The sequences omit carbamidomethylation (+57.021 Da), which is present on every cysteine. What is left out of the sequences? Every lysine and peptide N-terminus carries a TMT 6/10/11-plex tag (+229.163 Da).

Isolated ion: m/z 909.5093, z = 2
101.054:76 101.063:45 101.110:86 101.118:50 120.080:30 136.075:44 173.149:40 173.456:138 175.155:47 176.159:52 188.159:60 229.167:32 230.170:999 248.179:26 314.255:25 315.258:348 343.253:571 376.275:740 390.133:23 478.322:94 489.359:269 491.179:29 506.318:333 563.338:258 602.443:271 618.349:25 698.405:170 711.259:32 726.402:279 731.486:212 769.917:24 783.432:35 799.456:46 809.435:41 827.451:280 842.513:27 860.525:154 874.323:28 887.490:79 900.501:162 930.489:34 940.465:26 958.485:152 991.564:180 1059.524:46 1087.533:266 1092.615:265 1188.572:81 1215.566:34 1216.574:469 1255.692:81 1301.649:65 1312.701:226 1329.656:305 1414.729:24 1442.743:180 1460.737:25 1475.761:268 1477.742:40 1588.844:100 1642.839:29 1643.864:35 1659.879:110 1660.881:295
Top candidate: LYGYTMEELIK (confidence 0.99)
Error: -0.6 ppm
Backbone bonds with an ion: 10 of 10
Order not fixed by the main ion series: none
Assigned peaks:
230.170,cleaved tag
376.275,y1
343.253,b1
1216.574,b8
315.258,a1
506.318,b2
1329.656,b9
827.451,b5
726.402,b4
602.443,y3
489.359,y2
1475.761,y10
1087.533,b7
1092.615,y7
563.338,b3
1312.701,y9
731.486,y4
991.564,y6
1442.743,b10
698.405,a4
900.501,prec-H2O²⁺
860.525,y5
958.485,b6
478.322,a2
1188.572,a8
799.456,a5
136.075,immonium Y
809.435,b5-H2O
930.489,a6
491.179,internal-TMEE
842.513,y5-H2O
390.133,internal-MEE

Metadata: The specimen is from Arabidopsis thaliana. The sample: material: seedling. The proteins had been digested by trypsin. Fragmentation by HCD; spectra measured on Q Exactive.